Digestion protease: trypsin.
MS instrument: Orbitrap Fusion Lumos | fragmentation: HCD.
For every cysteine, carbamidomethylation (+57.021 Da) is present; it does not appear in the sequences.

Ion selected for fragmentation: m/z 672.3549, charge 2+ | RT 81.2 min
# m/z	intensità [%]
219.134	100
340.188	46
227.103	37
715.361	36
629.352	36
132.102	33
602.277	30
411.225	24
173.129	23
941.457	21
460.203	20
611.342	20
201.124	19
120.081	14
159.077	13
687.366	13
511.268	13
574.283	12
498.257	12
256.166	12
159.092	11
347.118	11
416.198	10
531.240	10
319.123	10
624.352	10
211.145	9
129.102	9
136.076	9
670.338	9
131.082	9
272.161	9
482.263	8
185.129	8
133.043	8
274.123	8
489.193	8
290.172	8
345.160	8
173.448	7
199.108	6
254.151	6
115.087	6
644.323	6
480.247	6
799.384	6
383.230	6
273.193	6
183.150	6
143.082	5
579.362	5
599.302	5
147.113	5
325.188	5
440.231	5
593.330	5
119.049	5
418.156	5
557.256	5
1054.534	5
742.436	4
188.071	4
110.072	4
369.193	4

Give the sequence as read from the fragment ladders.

Neutral precursor mass: 1342.695 Da, from m/z 672.3549 at charge 2+.

Series: y; read from: C-terminus; start: water plus a proton (19.018):
y1 132.102: +113.084 = L/I
y2 219.134: +87.032 = S
y3 290.172: +71.038 = A
y(n) 629.352: +339.180 = an unread stretch
y(n) 742.436: +113.084 = L/I
Last y -> MH+ (whole peptide): 601.27 = an unread stretch

Reading the b ions from the N-terminus, with a proton (1.007) as the start:
b2 143.082: +142.075 = a gap consistent with A + A
b3 256.166: +113.084 = L/I
b4 416.198: +160.032 = C(+57.02)
b5 602.277: +186.079 = W
b6 715.361: +113.084 = L/I
b8 941.457: +226.096 = a gap (could be E + P, in either order)
b9 1054.534: +113.077 = L/I
What remains between the final b ion and the whole peptide (MH+, less water)? 271.16 = an unread stretch

Result: [gap 142.075]LCWL[gap 226.096]LASL, incomplete where a mass is shown. Leu and Ile weigh the same, so both are written L.

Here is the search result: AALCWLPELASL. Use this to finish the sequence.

- AA: calculated 142.074, observed 142.075
- PE: calculated 226.095, observed 226.096
Total: 1342.696 Da calculated, 1342.695 Da from the precursor.

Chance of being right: 0.99
Fragment annotation: a2 = 115.087 | int. AS-CO = 131.082 | y1 = 132.102 | imm C(cam) = 133.043 | b2 = 143.082 | int. AS = 159.077 | imm W = 159.092 | int. LP-CO = 183.150 | int. AL = 185.129 | int. PE-CO = 199.108 | y2-H2O = 201.124 | int. LP = 211.145 | y2 = 219.134 | int. PE = 227.103 | b3 = 256.166 | y3-H2O = 272.161 | int. LC = 274.123 | y3 = 290.172 | int. CW-CO = 319.123 | int. LPE = 340.188 | int. ALC = 345.160 | int. CW = 347.118 | int. PELA = 411.225 | b4 = 416.198 | int. LCW = 460.203 | int. PELAS = 498.257 | int. ALCW = 531.240 | int. CWLP = 557.256 | a5 = 574.283 | b5 = 602.277 | y6-H2O = 611.342 | y6 = 629.352 | a6 = 687.366 | b6 = 715.361 | y7 = 742.436 | b8 = 941.457 | b9 = 1054.534